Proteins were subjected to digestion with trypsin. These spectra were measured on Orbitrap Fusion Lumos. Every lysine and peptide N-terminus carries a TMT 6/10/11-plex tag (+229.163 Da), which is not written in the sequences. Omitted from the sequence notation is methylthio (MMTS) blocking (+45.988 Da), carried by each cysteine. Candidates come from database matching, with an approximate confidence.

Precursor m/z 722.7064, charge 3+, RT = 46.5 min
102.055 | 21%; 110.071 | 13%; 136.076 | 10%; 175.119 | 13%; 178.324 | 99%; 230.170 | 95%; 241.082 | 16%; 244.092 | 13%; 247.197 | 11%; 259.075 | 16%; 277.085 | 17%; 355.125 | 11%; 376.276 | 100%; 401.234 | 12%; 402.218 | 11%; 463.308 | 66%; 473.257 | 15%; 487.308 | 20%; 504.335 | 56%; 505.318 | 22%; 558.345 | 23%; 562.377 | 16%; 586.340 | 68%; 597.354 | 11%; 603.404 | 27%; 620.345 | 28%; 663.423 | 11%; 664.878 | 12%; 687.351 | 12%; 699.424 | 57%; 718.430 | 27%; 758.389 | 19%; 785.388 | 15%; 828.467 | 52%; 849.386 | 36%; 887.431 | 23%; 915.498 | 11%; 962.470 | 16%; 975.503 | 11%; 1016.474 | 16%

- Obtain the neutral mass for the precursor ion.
  2165.097 Da, found by subtracting 1.00728 from the m/z and multiplying the difference by 3.

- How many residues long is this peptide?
  Length: 15 residues.

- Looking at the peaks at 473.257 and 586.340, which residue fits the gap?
  Spacing 113.083 -> leucine or isoleucine (L/I), residue mass 113.084.

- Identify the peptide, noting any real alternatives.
  GDALIEM[+15.9949]ESEQDVQK
Match confidence: 99%
Other possibilities: none in contention

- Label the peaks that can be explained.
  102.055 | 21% Imm-E; 110.071 | 13% ?; 136.076 | 10% ?; 175.119 | 13% ?; 178.324 | 99% ?; 230.170 | 95% intact tag; 241.082 | 16% ?; 244.092 | 13% ?; 247.197 | 11% ?; 259.075 | 16% ?; 277.085 | 17% ?; 355.125 | 11% ?; 376.276 | 100% y1; 401.234 | 12% ?; 402.218 | 11% b2; 463.308 | 66% ?; 473.257 | 15% b3; 487.308 | 20% y2-NH3; 504.335 | 56% y2; 505.318 | 22% ?; 558.345 | 23% a4; 562.377 | 16% ?; 586.340 | 68% b4; 597.354 | 11% ?; 603.404 | 27% y3; 620.345 | 28% ?; 663.423 | 11% ?; 664.878 | 12% ?; 687.351 | 12% ?; 699.424 | 57% b5; 718.430 | 27% y4; 758.389 | 19% ?; 785.388 | 15% ?; 828.467 | 52% b6; 849.386 | 36% ?; 887.431 | 23% ?; 915.498 | 11% ?; 962.470 | 16% ?; 975.503 | 11% b7; 1016.474 | 16% ?

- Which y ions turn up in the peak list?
  y1, y2, y3 and y4.

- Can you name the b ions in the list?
  b2, b3, b4, b5, b6 and b7.

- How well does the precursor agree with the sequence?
  m/z calculated: 722.7049. Resulting error: +2.1 ppm.